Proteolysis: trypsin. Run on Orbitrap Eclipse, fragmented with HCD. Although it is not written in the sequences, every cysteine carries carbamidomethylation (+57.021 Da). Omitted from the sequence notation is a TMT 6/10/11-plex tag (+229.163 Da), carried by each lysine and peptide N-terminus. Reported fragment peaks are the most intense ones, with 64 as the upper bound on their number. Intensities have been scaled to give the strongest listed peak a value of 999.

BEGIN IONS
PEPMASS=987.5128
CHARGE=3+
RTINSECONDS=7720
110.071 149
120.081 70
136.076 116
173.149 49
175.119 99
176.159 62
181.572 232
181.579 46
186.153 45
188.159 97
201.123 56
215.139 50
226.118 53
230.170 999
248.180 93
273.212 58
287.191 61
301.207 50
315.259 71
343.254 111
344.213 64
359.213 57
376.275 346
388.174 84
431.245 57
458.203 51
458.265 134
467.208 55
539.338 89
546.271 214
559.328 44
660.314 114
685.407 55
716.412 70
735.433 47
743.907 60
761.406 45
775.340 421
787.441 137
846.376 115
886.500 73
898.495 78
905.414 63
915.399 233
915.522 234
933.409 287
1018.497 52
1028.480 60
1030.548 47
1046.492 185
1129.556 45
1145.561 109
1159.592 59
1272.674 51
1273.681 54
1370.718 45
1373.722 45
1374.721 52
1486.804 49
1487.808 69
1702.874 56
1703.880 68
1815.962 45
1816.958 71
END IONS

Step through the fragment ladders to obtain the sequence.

For precursor m/z 987.5128 and charge 3+: neutral mass 2959.517 Da.

The y series goes from the C-terminus, and its starting value is water plus a proton (19.018):
y1 376.275: +357.257 = K(+229.16)
y2 539.338: +163.063 = Y
y? 915.522: +376.184 = a stretch of undetermined residues
y? 1030.548: +115.026 = D
y? 1159.592: +129.044 = E
y? 1272.674: +113.082 = L/I
y? 1373.722: +101.048 = T
y? 1486.804: +113.082 = L/I
y? 1702.874: +216.070 = a mass that would fit D + T, or E + S
y? 1815.962: +113.088 = L/I
Beyond the last y ion, up to the whole peptide (MH+): 1144.56 = a stretch of undetermined residues

Reading from the N-terminal end, the b series starts at a proton (1.007):
b1 287.191: +286.184 = G with the terminal +229.16
b2 344.213: +57.022 = G
b3 431.245: +87.032 = S
b4 546.271: +115.026 = D
b5 660.314: +114.043 = N
b6 775.340: +115.026 = D
b7 846.376: +71.036 = A
b8 933.409: +87.033 = S
b9 1046.492: +113.083 = L/I
b10 1145.561: +99.069 = V

Partial sequence: GGSDNDASLVL(216.070 Da)LTLED(376.184 Da)YK. Leu and Ile weigh the same, so both are written L.

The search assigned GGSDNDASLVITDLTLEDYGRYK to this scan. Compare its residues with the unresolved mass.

216.070: TD, 216.075 by calculation
376.184: YGR, 376.186 by calculation
The peptide's calculated mass is 2959.518 Da.

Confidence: 99%
Assignments: intact tag = 230.17; b6 = 775.34; y1 = 376.28; b8 = 933.41; y5 = 915.52; b8-18 = 915.40; b4 = 546.27; b9 = 1046.49; y5^2+ = 458.27; Y immonium = 136.08; b7 = 846.38; b5 = 660.31; b10 = 1145.56; y2 = 539.34; y5-17 = 898.50; y13 13C = 1816.96; y10 13C = 1487.81; y12 13C = 1703.88; b2 = 344.21; a8 = 905.41; b1 = 287.19; b9-18 = 1028.48; y10^2+ = 743.91; y7 = 1159.59; b3 = 431.25; internal-SL = 201.12; y12 = 1702.87; y8 13C = 1273.68; y9 13C = 1374.72; a9 = 1018.50; y8 = 1272.67; internal-IT = 215.14; y10 = 1486.80; y4-17 = 735.43; y6 = 1030.55; y9 = 1373.72; y13 = 1815.96